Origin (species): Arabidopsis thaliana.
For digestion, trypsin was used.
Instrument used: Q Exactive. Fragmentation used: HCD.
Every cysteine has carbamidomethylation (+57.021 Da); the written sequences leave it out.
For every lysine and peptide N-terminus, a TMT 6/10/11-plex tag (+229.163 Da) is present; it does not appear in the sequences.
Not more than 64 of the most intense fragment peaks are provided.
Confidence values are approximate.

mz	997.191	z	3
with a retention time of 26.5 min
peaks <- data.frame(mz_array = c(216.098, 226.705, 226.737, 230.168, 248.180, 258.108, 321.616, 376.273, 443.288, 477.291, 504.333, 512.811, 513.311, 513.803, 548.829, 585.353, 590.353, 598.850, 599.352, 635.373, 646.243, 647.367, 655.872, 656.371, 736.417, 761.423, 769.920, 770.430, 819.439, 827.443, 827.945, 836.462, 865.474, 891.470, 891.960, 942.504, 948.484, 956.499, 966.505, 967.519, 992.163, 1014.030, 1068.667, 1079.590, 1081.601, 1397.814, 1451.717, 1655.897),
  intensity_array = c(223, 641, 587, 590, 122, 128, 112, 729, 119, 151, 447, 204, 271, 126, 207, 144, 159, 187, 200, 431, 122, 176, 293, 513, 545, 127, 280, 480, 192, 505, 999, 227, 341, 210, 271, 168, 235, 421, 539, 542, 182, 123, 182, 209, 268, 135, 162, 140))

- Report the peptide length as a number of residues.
  It has 23 residues.

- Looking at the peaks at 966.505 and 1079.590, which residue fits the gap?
  Measured gap 113.085 versus residue mass 113.084: a match to leucine or isoleucine (L/I).

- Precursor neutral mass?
  From (m/z − 1.00728) × 3 we get 2988.551 Da.

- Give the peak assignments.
  y1 +K = 376.273, y2 +Q = 504.333, y3 +M = 635.373, y4 +T = 736.417, y5 +E = 865.474, y6 +T = 966.505, y7 +L = 1079.590, y10 +DQE = 1451.717, b2 +GR = 443.288, b7++ = 477.291, b8++ +A = 512.811, b10++ +AT = 598.850, b11++ +N = 655.872, b13++ +LD = 769.920, b14++ +D = 827.443, b15++ +Q = 891.470, y6-H2O = 948.484, b11-NH3++ = 647.367, b13-NH3++ = 761.423, internal TN = 216.098, internal QE = 258.108, tag ion = 230.168, b10++ isotope = 599.352, b13++ isotope = 770.430, b14++ isotope = 827.945, b15++ isotope = 891.960, y6 isotope = 967.519

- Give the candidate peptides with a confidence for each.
  GRPAQTLAATNLDDQELTETMQK
Match probability: 0.99
Competing matches: none in contention